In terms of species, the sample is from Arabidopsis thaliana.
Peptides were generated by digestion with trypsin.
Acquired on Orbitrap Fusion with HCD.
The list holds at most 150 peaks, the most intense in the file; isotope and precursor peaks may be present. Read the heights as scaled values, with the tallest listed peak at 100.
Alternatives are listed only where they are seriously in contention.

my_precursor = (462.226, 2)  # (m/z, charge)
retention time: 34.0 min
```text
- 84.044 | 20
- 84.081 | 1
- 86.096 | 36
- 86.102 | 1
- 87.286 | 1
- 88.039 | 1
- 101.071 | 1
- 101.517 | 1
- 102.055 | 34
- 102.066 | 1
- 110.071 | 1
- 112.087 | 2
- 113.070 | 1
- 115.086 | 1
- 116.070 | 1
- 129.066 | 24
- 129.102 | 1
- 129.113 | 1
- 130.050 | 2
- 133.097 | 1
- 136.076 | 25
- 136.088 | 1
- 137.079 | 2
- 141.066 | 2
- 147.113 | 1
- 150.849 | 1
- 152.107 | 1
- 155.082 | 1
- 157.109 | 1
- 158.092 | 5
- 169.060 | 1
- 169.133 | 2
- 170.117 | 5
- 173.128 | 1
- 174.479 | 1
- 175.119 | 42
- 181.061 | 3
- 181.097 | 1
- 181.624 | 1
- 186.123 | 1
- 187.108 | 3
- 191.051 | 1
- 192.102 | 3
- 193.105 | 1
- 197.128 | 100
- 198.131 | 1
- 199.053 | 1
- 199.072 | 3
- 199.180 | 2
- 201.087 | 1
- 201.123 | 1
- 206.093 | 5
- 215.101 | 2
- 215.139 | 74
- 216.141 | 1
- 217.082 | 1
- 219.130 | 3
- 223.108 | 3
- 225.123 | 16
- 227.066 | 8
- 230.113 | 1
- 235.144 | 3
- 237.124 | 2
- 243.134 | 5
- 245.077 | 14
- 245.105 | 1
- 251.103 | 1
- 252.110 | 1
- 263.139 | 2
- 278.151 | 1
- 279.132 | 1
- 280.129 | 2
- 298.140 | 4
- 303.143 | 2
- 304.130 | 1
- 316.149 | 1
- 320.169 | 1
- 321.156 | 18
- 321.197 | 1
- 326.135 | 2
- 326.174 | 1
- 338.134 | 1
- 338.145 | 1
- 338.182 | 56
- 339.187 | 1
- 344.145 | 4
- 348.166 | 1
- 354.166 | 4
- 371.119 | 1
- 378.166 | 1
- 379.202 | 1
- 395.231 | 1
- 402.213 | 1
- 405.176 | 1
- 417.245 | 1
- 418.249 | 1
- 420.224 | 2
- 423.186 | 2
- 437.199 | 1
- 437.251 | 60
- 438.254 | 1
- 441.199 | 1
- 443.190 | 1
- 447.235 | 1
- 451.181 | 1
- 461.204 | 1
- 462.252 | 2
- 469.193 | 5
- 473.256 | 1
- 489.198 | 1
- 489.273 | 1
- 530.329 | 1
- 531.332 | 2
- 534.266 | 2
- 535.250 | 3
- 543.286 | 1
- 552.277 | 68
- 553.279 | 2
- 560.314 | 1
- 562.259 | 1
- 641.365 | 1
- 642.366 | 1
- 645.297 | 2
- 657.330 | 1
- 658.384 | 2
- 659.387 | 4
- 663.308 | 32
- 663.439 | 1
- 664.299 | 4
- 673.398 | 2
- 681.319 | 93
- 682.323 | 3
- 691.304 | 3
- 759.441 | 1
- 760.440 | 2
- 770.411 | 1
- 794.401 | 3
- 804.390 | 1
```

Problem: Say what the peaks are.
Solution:
* 175.119 = y(1)
* 338.182 = y(2)
* 437.251 = y(3)
* 552.277 = y(4)
* 681.319 = y(5)
* 794.401 = y(6)
* 243.134 = b(2)
* 157.109 = y(1)-H2O
* 158.092 = y(1)-NH3
* 320.169 = y(2)-H2O
* 321.156 = y(2)-NH3
* 420.224 = y(3)-NH3
* 534.266 = y(4)-H2O
* 535.250 = y(4)-NH3
* 663.308 = y(5)-H2O
* 664.299 = y(5)-NH3
* 225.123 = b(2)-H2O
* 354.166 = b(3)-H2O
* 469.193 = b(4)-H2O
* 102.055 = a(1)
* 215.139 = a(2)
* 187.108 = internal DV-CO
* 215.101 = internal DV
* 217.082 = internal ED-CO
* 227.066 = internal ED-H2O
* 235.144 = internal VY-CO
* 245.077 = internal ED
* 263.139 = internal VY
* 326.135 = internal EDV-H2O
* 344.145 = internal EDV
* 378.166 = internal DVY
* 84.044 = immonium E-H2O
* 86.096 = immonium L/I
* 88.039 = immonium D
* 112.087 = immonium R-NH3
* 129.113 = immonium R
* 136.076 = immonium Y
* 137.079 = immonium Y iso1
* 216.141 = a(2) iso1
* 339.187 = y(2) iso1
* 438.254 = y(3) iso1
* 553.279 = y(4) iso1
* 682.323 = y(5) iso1

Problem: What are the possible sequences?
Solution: EIEDVYR
Assignment confidence: very high

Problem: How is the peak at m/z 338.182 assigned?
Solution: The identity of the m/z 338.182 peak is y(2): the last 2 residues (YR), charge 1+.

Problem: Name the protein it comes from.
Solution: Magnesium-chelatase subunit ChlH, chloroplastic (CHLH, Q9FNB0), residues 855 to 861 (not unique: other genes encoding it, 3).